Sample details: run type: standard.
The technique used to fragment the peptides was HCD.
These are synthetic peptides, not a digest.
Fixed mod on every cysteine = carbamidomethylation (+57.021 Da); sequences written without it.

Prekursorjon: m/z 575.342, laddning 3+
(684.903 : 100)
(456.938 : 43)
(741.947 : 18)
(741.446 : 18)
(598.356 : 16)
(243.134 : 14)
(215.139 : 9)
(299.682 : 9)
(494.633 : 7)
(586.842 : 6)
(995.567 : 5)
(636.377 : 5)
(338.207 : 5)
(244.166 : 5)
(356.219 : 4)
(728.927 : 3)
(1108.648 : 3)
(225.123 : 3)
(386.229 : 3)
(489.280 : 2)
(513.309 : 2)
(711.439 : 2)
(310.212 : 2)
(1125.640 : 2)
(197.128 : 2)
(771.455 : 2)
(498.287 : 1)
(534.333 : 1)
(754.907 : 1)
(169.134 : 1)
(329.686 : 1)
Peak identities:
m/z 169.134: int. PV-CO
m/z 197.128: int. PV
m/z 215.139: a2
m/z 225.123: b2-H2O
m/z 243.134: b2
m/z 244.166: y2
m/z 299.682: y6 2+
m/z 310.212: int. LPV
m/z 338.207: b3-H2O
m/z 356.219: b3
m/z 456.938: y13 3+
m/z 494.633: y14 3+
m/z 498.287: b9-H2O 2+
m/z 513.309: y10 2+
m/z 534.333: b5-H2O
m/z 586.842: y11 2+
m/z 598.356: y6
m/z 636.377: y12 2+
m/z 684.903: y13 2+
m/z 711.439: y7
m/z 741.446: y14 2+
m/z 741.947: y14 2+ isotope
m/z 995.567: b9-H2O
m/z 1108.648: b10-H2O
Suggested sequence: ELLPVFRSALPASVPK (confidence 0.99)
Chemical formula: C81H134N20O21
Calculated mass: 1723.0032 Da
Share of listed intensity explained: 95%
Bonds covered: 8 of 15
Stretches of unproven order: E1-L2, R7-A9, P11-V14, P15-K16